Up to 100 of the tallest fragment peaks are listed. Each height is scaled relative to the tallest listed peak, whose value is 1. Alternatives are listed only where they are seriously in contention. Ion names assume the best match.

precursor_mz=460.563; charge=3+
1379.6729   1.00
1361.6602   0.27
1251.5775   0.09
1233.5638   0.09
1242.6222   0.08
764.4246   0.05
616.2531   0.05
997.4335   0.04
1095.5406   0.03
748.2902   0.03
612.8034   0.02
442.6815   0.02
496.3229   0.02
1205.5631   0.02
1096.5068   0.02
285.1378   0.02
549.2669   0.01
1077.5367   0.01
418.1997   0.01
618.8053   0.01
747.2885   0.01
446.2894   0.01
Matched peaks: 496.32 -> y4; 764.42 -> y6 +MH; 1095.54 -> y9 +AME; 1242.62 -> y10 +F; 285.14 -> b2 +HF; 616.25 -> b5 +AME; 747.29 -> b6 +M; 442.68 -> b7²⁺ +H; 997.43 -> b8 +I; 1096.51 -> b9 +V; 1233.56 -> b10 +H; 1077.54 -> y9-H2O; 612.80 -> y10-H2O²⁺; 1205.56 -> a10; 1379.67 -> precursor
Shortlist:
1) HFAMEMHIVHK | 99%
PTMs: none | Elemental formula: C62H94N18O14S2 | Calculated mass: 1378.6638 Da | Backbone bonds with an ion: 8 of 10 | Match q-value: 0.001 | Observed mass: 1378.667 Da | Stretches of unproven order: A3-E5

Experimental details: The sample was taken from Mus musculus. The digest was prepared with trypsin. Measurements were performed with timsTOF Pro as the instrument. Fragments with a clear isotope pattern were recalculated as singly charged ions.